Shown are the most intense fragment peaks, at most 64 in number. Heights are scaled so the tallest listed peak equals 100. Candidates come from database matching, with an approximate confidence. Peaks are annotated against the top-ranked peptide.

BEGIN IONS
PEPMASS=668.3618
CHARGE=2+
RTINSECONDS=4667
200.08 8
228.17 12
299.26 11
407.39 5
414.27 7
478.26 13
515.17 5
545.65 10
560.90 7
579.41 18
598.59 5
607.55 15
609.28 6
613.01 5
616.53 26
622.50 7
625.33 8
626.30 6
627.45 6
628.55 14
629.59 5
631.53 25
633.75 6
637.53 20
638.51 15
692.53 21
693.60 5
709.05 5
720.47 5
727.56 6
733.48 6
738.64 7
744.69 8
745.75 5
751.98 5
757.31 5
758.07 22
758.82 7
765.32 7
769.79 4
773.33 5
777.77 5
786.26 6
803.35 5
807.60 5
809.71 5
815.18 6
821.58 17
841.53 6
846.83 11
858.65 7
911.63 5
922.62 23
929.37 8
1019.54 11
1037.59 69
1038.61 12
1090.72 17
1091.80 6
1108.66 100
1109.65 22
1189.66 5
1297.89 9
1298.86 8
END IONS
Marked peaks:
228.17 → b2
299.26 → b3
407.39 → y3
414.27 → b4
478.26 → y4
515.17 → b5
579.41 → y5
627.45 → b6-NH3
692.53 → y6
693.60 → y6 iso1
757.31 → b7
821.58 → y7
841.53 → b8-NH3
911.63 → b9-H2O
922.62 → y8
1019.54 → y9-H2O
1037.59 → y9
1038.61 → y9 iso1
1090.72 → y10-H2O
1091.80 → y10-H2O iso1
1108.66 → y10
1109.65 → y10 iso1
1189.66 → b11
Top hit: NLADTELTAFLK (0.99)
PTMs: none
Chemical formula: C60H98N14O20
Precursor mass error: +0.6 ppm
Explained intensity: 53%
Bonds covered: 9 of 11
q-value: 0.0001
Protein match: 1-phosphatidylinositol 4,5-bisphosphate phosphodiesterase zeta-1 (PLCZ1, Q2VRL0)
Residues: 88-99

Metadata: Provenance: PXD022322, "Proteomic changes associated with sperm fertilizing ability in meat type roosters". The origin of the sample is Gallus gallus. Recorded for this sample: material: spermatozoa. Protease: trypsin. Instrument | LTQ Orbitrap Velos. Fragments were measured at unit resolution, so match them within 0.5 m/z.